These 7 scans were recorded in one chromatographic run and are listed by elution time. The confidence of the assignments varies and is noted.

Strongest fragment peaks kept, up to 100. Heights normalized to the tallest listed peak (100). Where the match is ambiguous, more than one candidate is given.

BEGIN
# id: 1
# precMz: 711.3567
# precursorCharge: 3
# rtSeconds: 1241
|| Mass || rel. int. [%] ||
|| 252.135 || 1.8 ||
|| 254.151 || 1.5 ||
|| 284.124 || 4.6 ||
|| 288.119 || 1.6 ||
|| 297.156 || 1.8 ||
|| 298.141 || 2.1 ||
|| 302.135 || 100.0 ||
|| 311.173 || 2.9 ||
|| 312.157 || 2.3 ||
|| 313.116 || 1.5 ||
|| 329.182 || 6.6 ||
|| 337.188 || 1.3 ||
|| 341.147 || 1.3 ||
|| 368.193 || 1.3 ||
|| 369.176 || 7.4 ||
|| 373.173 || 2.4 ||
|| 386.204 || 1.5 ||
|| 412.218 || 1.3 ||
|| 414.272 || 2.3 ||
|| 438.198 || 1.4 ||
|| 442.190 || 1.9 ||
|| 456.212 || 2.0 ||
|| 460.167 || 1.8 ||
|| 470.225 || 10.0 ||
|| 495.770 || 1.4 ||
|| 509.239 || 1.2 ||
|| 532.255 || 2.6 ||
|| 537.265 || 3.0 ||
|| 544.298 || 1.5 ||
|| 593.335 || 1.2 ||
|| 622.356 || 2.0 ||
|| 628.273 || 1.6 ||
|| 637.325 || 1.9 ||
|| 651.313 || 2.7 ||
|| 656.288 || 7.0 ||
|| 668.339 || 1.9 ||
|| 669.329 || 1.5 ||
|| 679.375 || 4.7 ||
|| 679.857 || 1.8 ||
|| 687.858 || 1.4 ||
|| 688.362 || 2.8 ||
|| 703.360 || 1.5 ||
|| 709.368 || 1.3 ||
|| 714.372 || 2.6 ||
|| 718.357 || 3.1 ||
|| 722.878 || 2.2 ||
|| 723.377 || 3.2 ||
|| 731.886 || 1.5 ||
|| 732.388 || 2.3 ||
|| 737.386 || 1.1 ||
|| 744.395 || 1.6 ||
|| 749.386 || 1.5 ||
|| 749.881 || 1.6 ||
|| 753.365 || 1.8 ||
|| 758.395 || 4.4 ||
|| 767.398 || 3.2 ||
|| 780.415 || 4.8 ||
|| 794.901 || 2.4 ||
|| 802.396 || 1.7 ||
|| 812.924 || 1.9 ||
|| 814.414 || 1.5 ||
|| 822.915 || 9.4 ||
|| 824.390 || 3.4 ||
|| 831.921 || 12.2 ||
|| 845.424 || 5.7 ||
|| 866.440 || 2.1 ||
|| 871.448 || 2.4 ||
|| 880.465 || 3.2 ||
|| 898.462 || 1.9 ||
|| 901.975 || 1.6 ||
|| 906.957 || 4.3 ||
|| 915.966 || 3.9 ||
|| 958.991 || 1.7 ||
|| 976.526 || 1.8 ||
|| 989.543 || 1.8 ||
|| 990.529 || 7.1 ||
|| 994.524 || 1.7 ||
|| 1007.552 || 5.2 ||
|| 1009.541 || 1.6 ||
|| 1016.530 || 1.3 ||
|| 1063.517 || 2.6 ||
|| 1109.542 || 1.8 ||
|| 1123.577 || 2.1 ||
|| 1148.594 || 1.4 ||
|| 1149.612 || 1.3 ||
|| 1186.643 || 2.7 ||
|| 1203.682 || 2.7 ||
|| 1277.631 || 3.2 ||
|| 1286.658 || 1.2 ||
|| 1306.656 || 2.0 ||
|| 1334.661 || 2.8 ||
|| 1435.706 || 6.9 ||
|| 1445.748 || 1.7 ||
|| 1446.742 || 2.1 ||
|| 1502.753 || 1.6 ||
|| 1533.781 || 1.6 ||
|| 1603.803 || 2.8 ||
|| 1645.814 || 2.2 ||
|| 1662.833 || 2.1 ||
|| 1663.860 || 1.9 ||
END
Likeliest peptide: QVTGPADKPLPVGDSAEPAPAD, secure
Modifications: none
Calculated monoisotopic mass: 2131.0433 Da
Precursor error: +2.3 ppm
Cleavages seen: 10 of 21
Peptide ends: one end was not made by the enzyme
Peaks accounted for:
254.151	internal PVG
284.124	y3-H2O
288.119	internal SAE
298.141	internal AEP
302.135	y3
311.173	b3-H2O
312.157	b3-NH3
329.182	b3
337.188	internal PAPA
341.147	internal GPAD
368.193	b4-H2O
369.176	b4-NH3
373.173	y4
386.204	b4
412.218	internal PADK
456.212	internal PVGDS
470.225	y5
495.770	b10-NH3 2+
537.265	b6-NH3
544.298	b11-NH3 2+
593.335	b12-H2O 2+
622.356	internal PADKPL
651.313	b7-H2O
679.857	b14-NH3 2+
688.362	b14 2+
722.878	b15-H2O 2+
723.377	b15-H2O 2+ iso1
731.886	b15 2+
732.388	b15 2+ iso1
758.395	b16-H2O 2+
767.398	b16 2+
822.915	b17-H2O 2+
831.921	b17 2+
871.448	b18-H2O 2+
906.957	b19-H2O 2+
915.966	b19 2+
989.543	b10-H2O
990.529	b10-NH3
1007.552	b10
1186.643	b12-NH3
1203.682	b12
1533.781	b16
1645.814	b17-NH3
1662.833	b17

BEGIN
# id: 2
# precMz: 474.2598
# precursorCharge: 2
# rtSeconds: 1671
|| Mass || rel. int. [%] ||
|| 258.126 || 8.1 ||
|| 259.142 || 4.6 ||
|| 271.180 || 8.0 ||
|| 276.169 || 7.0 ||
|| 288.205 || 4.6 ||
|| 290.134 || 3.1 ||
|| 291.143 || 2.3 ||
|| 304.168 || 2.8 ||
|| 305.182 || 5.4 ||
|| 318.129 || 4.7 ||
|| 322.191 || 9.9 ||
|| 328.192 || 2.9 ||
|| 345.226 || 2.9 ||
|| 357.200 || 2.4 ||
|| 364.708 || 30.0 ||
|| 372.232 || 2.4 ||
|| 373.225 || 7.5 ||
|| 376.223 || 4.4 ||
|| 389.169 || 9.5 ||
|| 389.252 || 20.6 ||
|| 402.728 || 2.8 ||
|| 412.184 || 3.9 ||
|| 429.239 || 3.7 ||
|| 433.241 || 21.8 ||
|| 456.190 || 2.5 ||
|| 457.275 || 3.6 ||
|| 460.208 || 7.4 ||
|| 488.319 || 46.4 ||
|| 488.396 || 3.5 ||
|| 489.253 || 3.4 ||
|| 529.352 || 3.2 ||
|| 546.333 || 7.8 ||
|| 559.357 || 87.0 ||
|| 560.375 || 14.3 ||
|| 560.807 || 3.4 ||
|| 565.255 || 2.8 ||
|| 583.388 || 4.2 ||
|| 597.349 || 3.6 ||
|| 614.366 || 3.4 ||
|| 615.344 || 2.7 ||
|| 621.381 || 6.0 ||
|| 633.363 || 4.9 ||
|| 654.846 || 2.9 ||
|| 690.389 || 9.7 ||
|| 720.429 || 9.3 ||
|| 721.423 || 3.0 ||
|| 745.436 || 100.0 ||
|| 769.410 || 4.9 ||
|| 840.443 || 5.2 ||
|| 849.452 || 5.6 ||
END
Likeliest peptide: AMWAVLTR, secure
Modifications: none
Calculated monoisotopic mass: 946.5059 Da
Precursor error: -0.9 ppm
Cleavages seen: 5 of 7
Peptide ends: one end was not made by the enzyme
Peaks accounted for:
258.126	internal WA
259.142	y2-NH3
271.180	y5-H2O 2+
276.169	y2
290.134	internal MW-CO
318.129	internal MW
364.708	y6-NH3 2+
372.232	y3-NH3
373.225	y6 2+
389.169	b3
389.252	y3
460.208	b4
488.319	y4
559.357	y5
745.436	y6

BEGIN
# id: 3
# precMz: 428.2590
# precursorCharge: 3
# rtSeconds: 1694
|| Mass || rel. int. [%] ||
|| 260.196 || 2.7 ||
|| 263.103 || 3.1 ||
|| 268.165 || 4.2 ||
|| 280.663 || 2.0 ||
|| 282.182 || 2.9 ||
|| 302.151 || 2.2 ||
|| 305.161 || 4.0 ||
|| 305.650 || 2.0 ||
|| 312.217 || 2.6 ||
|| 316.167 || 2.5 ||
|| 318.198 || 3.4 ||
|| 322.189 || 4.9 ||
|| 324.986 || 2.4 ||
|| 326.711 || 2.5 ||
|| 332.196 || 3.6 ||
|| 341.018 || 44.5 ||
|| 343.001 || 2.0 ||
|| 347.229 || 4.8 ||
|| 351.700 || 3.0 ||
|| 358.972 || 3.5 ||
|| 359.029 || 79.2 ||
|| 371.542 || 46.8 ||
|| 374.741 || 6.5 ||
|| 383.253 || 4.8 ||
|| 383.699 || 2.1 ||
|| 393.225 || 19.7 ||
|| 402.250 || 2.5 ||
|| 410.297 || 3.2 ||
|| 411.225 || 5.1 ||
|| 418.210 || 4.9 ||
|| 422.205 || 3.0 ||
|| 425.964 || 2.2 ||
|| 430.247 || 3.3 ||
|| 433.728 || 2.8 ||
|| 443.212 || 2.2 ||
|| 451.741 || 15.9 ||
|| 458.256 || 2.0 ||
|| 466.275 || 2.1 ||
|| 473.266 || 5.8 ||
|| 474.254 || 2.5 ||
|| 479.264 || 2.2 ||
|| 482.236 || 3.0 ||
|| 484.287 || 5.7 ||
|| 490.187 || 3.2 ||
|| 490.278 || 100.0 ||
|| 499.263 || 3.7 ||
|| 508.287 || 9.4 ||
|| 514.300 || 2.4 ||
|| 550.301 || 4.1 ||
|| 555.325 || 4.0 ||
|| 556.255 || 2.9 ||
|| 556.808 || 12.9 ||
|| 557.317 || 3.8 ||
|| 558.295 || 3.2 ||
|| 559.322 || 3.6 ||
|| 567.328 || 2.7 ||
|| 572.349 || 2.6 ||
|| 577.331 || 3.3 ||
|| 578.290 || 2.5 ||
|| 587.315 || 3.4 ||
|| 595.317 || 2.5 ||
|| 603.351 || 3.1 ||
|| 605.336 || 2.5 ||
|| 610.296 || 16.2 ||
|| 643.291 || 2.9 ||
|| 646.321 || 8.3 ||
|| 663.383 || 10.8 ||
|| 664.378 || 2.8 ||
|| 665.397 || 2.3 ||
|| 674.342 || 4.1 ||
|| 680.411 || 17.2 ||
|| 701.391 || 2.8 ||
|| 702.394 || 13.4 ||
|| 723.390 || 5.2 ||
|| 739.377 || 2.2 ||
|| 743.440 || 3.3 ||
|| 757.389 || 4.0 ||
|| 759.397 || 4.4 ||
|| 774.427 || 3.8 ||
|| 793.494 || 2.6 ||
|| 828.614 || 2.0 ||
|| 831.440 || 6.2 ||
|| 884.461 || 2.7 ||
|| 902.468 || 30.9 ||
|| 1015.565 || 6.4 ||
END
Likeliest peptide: LKGPLGNLPAFR, probable
Modifications: none
Calculated monoisotopic mass: 1281.7557 Da
Precursor error: -0.4 ppm
Cleavages seen: 5 of 11
Peptide ends: one end was not made by the enzyme
Peaks accounted for:
268.165	internal GPL
282.182	b3-NH3
305.161	y2-NH3
316.167	internal PAF
322.189	y2
332.196	b7-NH3 2+
393.225	y3
490.278	y4
663.383	b7-NH3
680.411	b7
774.427	y7
793.494	b8

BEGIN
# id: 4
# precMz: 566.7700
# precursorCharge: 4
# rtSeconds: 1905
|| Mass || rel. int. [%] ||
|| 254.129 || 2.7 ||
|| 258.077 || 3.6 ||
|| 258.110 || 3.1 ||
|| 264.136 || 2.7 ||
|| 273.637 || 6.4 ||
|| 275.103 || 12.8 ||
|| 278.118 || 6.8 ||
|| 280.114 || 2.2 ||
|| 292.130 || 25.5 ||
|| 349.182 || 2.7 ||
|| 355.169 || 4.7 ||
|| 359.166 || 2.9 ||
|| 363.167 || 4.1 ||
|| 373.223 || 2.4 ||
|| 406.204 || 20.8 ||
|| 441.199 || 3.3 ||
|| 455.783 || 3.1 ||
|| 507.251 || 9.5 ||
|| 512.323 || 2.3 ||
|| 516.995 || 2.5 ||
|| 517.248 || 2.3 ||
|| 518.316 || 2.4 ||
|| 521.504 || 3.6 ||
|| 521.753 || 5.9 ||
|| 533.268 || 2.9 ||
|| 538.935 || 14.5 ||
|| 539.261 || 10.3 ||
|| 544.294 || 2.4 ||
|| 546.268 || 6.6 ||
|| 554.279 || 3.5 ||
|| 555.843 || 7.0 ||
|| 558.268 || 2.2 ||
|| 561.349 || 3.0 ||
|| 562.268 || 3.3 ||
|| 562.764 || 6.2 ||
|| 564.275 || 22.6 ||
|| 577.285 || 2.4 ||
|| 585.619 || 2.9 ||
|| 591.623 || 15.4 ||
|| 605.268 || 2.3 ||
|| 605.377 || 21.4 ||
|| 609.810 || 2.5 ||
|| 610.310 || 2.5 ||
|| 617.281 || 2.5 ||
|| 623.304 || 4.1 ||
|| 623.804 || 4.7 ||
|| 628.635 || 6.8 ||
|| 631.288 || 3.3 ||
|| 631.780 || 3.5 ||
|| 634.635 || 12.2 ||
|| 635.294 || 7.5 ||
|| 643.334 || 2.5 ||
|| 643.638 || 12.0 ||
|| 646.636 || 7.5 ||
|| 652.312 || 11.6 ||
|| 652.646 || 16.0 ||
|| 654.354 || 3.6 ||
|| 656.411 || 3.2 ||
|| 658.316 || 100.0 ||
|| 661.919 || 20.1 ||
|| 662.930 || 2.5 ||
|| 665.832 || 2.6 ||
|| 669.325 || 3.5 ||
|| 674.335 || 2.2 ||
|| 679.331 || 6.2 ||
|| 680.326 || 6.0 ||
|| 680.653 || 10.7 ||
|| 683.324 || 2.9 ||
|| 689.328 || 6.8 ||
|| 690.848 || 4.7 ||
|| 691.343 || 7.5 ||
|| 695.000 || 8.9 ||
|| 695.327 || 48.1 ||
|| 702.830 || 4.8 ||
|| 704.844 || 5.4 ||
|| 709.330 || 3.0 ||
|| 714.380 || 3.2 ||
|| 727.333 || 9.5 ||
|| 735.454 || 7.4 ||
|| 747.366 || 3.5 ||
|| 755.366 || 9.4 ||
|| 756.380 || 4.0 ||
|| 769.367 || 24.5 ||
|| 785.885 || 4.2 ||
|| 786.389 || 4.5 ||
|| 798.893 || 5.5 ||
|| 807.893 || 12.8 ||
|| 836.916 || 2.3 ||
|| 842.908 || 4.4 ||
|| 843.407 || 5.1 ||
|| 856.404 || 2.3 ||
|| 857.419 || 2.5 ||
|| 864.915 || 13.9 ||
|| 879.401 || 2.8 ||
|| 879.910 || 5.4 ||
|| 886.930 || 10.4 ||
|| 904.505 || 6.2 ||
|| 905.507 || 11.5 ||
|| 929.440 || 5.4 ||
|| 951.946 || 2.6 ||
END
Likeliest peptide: YQAEGTPLVVLAGAEYGTGSSR with a potassium ion in place of a proton (+37.956 Da); the site is not settled, uncertain
Peaks accounted for:
254.129	y5 2+
258.110	internal AEG
264.136	a2
273.637	y6-H2O 2+
275.103	b2-NH3
292.130	b2
349.182	y3
355.169	y7-H2O 2+
363.167	b3
406.204	y4
507.251	y5
546.268	y6-H2O
562.268	precursor-H2O 4+
564.275	y6
702.830	y14 2+
709.330	y7-H2O
727.333	y7
798.893	y16-H2O 2+
807.893	y16 2+
886.930	y18 2+

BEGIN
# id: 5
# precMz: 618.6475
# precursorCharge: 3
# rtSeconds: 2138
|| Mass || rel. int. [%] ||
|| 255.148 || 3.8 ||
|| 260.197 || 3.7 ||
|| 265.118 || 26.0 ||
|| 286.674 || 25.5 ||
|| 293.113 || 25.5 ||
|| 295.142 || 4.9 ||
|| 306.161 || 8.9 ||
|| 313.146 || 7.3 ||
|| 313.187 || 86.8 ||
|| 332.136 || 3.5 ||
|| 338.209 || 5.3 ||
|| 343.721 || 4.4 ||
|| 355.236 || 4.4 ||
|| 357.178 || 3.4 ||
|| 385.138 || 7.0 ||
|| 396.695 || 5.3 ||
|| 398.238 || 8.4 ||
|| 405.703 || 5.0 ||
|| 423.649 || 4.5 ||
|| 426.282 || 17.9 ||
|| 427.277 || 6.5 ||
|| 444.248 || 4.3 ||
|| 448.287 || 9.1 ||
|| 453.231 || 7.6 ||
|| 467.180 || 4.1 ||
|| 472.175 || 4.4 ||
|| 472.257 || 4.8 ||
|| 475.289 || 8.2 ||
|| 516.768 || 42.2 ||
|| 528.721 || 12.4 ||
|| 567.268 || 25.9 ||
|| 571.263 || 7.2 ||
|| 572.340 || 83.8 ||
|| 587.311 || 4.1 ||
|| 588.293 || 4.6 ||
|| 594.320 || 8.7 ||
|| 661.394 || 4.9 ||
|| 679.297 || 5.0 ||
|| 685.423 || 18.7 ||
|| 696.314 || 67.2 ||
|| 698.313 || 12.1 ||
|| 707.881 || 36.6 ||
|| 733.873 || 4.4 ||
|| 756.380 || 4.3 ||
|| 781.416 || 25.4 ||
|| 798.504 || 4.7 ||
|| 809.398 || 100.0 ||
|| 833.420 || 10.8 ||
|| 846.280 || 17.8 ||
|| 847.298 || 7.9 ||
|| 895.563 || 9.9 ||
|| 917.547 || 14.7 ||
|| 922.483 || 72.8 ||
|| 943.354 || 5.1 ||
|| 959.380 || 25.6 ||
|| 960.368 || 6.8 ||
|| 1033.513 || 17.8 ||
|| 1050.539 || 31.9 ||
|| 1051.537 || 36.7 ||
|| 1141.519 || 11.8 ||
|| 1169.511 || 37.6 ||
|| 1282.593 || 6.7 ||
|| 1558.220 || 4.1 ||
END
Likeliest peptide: YEFPGDDIPIIPGSALK with a sodium ion in place of a proton (+21.982 Da); the site is not settled, probable
Peaks accounted for:
260.197	y2
265.118	a2
286.674	y6 2+
293.113	b2
448.287	y9 2+
472.257	y14 3+
475.289	y5
572.340	y6
685.423	y7
707.881	y14 2+
781.416	y15 2+
798.504	y8
846.280	b7
895.563	y9
959.380	b8
1141.519	a10
1169.511	b10
1282.593	b11

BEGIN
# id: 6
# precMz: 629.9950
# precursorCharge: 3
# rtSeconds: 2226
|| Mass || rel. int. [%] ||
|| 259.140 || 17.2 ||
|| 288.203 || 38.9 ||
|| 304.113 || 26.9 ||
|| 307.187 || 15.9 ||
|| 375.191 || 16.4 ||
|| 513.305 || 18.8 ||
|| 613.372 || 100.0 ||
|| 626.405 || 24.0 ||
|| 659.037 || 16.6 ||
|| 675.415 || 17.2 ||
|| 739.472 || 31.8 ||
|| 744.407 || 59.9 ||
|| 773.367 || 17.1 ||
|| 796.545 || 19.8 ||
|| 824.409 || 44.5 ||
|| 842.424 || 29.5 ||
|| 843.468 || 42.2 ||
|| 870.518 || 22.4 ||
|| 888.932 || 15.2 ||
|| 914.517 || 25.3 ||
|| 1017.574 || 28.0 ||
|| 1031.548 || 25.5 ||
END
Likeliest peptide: LLDGDVTQMAVMPLDLR with an M+1 precursor, probable
Modifications: none
Calculated monoisotopic mass: 1885.9642 Da
Cleavages seen: 6 of 16
Peaks accounted for:
288.203	y2
307.187	y5 2+
613.372	y5
744.407	y6
824.409	b8-H2O
842.424	b8
843.468	y7
914.517	y8

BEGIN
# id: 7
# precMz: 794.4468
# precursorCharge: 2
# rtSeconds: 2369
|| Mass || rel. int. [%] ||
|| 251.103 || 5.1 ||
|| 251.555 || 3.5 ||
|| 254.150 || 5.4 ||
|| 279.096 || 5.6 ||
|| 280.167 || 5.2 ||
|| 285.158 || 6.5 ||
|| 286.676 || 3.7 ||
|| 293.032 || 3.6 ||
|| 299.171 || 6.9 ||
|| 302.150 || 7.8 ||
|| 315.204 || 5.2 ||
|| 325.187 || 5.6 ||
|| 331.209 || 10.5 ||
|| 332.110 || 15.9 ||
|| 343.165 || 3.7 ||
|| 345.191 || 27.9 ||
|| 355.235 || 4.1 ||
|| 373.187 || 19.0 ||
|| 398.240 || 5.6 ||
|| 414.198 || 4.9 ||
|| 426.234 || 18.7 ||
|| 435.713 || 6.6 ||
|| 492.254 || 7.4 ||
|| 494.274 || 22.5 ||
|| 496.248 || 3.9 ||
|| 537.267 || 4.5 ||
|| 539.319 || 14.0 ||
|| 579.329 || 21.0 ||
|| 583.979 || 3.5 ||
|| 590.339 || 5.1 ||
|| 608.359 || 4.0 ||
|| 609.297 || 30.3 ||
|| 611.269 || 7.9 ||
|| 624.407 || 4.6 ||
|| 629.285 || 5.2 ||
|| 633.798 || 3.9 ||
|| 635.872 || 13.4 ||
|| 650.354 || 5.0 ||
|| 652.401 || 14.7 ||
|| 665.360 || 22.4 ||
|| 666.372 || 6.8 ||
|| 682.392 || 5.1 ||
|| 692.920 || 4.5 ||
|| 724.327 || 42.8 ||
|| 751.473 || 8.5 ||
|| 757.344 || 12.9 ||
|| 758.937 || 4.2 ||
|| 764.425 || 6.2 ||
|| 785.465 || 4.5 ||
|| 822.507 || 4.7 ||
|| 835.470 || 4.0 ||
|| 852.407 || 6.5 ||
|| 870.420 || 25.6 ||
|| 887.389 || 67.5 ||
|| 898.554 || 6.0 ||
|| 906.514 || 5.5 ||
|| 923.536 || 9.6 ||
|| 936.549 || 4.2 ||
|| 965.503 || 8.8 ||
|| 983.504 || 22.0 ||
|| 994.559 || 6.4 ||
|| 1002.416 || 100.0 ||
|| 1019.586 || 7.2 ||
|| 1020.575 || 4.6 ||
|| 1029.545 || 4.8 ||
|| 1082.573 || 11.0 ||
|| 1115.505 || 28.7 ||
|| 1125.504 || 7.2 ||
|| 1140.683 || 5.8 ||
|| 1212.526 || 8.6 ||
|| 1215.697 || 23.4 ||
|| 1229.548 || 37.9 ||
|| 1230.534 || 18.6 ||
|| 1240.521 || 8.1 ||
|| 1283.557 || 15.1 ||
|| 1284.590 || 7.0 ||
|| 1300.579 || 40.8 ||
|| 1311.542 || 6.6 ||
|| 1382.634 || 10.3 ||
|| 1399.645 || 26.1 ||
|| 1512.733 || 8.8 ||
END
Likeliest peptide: APGFPVLAAVPHIIEG, probable
Modifications: none
Calculated monoisotopic mass: 1586.8821 Da
Precursor error: -1.9 ppm
Cleavages seen: 10 of 15
Peptide ends: one end was not made by the enzyme
Peaks accounted for:
345.191	a4
373.187	b4
579.329	b12 2+
608.359	y12 2+
635.872	b13 2+
665.360	y6
682.392	b7
758.937	y15 2+
764.425	y7
835.470	y8
906.514	y9
923.536	b10
1019.586	y10
1020.575	b11
1215.697	y12

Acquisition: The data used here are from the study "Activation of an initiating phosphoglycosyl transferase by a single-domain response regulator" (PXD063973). The biological material was derived from Myxococcus xanthus DK 1622. Sample conditions: strain: DK1622 background; material: cells. The proteins were cleaved with trypsin. These are HCD spectra acquired on Orbitrap Exploris 480.